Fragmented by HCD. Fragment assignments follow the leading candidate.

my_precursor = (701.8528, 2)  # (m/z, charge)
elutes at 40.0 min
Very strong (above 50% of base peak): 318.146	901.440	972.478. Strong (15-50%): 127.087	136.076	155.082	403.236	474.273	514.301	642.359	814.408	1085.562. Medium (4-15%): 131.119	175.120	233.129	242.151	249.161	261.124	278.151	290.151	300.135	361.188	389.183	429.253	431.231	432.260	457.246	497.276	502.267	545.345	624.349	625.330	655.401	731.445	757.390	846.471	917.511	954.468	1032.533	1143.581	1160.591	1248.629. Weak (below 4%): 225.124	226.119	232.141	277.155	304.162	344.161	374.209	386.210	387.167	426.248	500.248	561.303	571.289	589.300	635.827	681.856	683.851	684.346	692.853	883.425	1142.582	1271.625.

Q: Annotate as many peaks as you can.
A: 127.087 = a2, 136.076 = Imm-Y, 155.082 = b2, 175.120 = y1, 226.119 = internal QP, 233.129 = internal PY-CO, 249.161 = internal YL-CO, 261.124 = internal PY, 277.155 = internal YL, 290.151 = a3, 300.135 = b3-H2O, 304.162 = y2, 318.146 = b3, 374.209 = internal PYL, 403.236 = a4, 431.231 = b4, 474.273 = a5, 497.276 = y4-NH3, 502.267 = b5, 514.301 = y4, 561.303 = a6, 571.289 = b6-H2O, 589.300 = b6, 624.349 = y5-H2O, 625.330 = y5-NH3, 642.359 = y5, 692.853 = precursor-H2O^2+, 757.390 = y6, 814.408 = y7, 883.425 = y8-H2O, 901.440 = y8, 954.468 = y9-H2O, 972.478 = y9, 1085.562 = y10, 1248.629 = y11

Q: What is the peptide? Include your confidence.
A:
#1 GPYLASGDQPLER (prob. 99%)
Likely interfering peptide: IQQDADSVITVGR/2 at m/z 701.37, with 232.141 = y2, 242.151 = b2, 432.260 = y4, 545.345 = y5, 731.445 = y7, 846.471 = y8, 917.511 = y9, 1032.533 = y10, 1160.591 = y11